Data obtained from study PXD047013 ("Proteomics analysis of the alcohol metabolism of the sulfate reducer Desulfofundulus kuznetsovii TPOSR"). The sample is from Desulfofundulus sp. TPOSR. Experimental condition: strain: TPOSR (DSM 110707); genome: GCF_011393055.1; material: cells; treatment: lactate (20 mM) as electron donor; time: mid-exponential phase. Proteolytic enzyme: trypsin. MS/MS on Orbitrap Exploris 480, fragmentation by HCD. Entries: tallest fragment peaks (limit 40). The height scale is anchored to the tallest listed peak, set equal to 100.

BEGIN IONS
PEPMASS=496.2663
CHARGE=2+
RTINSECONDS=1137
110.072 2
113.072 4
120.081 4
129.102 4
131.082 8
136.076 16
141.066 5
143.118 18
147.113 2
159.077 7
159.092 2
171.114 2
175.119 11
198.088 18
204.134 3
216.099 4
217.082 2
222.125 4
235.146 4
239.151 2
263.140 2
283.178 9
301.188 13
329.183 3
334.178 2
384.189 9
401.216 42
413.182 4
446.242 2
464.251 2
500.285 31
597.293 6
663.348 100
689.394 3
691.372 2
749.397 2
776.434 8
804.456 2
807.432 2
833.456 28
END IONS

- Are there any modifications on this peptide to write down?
  No, none.

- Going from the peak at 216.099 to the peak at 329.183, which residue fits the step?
  Delta = 113.084; match: leucine or isoleucine (L/I) (residue mass 113.084).

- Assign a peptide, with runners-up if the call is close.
  GTGIYVPER [99%]

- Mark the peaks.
  y1 175.119; y3 401.216; y4 500.285; y5 663.348; y6 776.434; y7 833.456; b2 159.077; b3 216.099; b4 329.183; y3-NH3 384.189; b2-H2O 141.066; b3-H2O 198.088; a2 131.082; a4 301.188; int GI-CO 143.118; int GI 171.114; int YV-CO 235.146; int YV 263.140; int GIY 334.178; immonium Y 136.076

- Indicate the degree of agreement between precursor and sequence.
  Compared with the calculated m/z (496.2640), the error amounts to +4.6 ppm.

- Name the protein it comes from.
  Beta-ketoacyl-[acyl-carrier-protein] synthase III (fabH, A0A1M6ELZ2, Desulfofundulus thermosubterraneus), residues 12 to 20.

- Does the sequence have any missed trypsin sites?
  The peptide contains none.

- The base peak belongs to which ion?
  m/z 663.348 is assigned as y5, that is, the last 5 residues (YVPER), charge 1+.